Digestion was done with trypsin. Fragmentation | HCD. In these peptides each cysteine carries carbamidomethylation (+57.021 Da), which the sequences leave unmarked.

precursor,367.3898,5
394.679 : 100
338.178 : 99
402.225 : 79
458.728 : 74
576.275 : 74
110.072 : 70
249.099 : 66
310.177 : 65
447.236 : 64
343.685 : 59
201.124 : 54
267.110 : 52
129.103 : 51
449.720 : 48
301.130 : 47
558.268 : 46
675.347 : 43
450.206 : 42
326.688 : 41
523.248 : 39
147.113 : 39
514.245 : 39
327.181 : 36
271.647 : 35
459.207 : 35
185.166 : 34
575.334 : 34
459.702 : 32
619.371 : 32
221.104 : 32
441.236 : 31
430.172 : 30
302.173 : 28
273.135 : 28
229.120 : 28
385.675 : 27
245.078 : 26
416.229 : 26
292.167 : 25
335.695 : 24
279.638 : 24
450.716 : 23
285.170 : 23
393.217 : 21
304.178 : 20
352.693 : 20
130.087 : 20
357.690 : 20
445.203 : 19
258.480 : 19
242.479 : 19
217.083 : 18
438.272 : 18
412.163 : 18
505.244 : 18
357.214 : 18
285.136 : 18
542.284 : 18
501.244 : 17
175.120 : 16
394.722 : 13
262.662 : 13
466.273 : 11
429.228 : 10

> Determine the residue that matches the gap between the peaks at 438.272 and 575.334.
Difference 137.062, in line with histidine (H) (residue mass 137.059).

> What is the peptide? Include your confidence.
{"RFHTMDELVEHYKK": "confident"}

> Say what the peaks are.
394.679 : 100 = b6²⁺
338.178 : 99 = ?
402.225 : 79 = y6²⁺
458.728 : 74 = ?
576.275 : 74 = ?
110.072 : 70 = Imm-H
249.099 : 66 = ?
310.177 : 65 = ?
447.236 : 64 = ?
343.685 : 59 = y5-H2O²⁺
201.124 : 54 = ?
267.110 : 52 = ?
129.103 : 51 = y1-H2O
449.720 : 48 = ?
301.130 : 47 = ?
558.268 : 46 = internal EHYK
675.347 : 43 = ?
450.206 : 42 = ?
326.688 : 41 = ?
523.248 : 39 = ?
147.113 : 39 = y1
514.245 : 39 = ?
327.181 : 36 = ?
271.647 : 35 = b4²⁺
459.207 : 35 = b7²⁺
185.166 : 34 = ?
575.334 : 34 = y4
459.702 : 32 = ?
619.371 : 32 = ?
221.104 : 32 = ?
441.236 : 31 = b3
430.172 : 30 = internal EHY
302.173 : 28 = ?
273.135 : 28 = ?
229.120 : 28 = ?
385.675 : 27 = b6-H2O²⁺
245.078 : 26 = ?
416.229 : 26 = ?
292.167 : 25 = ?
335.695 : 24 = ?
279.638 : 24 = ?
450.716 : 23 = ?
285.170 : 23 = ?
393.217 : 21 = y6-H2O²⁺
304.178 : 20 = b2
352.693 : 20 = y5²⁺
130.087 : 20 = y1-NH3
357.690 : 20 = ?
445.203 : 19 = ?
258.480 : 19 = ?
242.479 : 19 = ?
217.083 : 18 = ?
438.272 : 18 = y3
412.163 : 18 = internal EHY-H2O
505.244 : 18 = ?
357.214 : 18 = ?
285.136 : 18 = ?
542.284 : 18 = b4
501.244 : 17 = ?
175.120 : 16 = ?
394.722 : 13 = ?
262.662 : 13 = ?
466.273 : 11 = ?
429.228 : 10 = internal HYK

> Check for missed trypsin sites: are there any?
Yes, 2; the enzyme did not cut after R1 and K13.